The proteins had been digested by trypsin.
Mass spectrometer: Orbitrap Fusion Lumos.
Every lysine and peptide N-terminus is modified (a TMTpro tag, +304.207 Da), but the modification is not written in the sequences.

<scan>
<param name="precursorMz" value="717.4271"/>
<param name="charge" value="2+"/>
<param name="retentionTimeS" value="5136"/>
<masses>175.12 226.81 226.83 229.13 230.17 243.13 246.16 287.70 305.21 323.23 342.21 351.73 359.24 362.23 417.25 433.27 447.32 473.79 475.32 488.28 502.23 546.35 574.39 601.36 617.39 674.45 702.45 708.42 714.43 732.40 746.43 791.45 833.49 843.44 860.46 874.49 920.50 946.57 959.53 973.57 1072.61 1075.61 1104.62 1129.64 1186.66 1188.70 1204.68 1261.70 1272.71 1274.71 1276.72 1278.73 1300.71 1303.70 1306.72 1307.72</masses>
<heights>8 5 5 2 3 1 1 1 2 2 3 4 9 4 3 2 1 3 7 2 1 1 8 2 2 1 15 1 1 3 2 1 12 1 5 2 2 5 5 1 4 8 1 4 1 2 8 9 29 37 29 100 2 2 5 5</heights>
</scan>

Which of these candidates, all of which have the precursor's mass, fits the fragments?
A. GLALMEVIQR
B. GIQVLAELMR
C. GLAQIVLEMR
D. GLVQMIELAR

Candidate D. Matches (b and y ions) = 6 for A, 7 for B, 6 for C and 17 for D.

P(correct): 99%
Identified fragments: y_1 at 175.12; y_2-NH3 at 229.13; y_2 at 246.16; intact tag at 305.21; y_3-NH3 at 342.21; y_3 at 359.24; b_1 at 362.23; a_2 at 447.32; b_2 at 475.32; y_4 at 488.28; QMIE internal at 502.23; b_3 at 574.39; y_5 at 601.36; a_4 at 674.45; b_4 at 702.45; p-H2O++ at 708.42; y_6 at 732.40; b_5 at 833.49; y_7-NH3 at 843.44; y_7 at 860.46; b_6 at 946.57; y_8 at 959.53; y_9 at 1072.61; b_7 at 1075.61; b_8 at 1188.70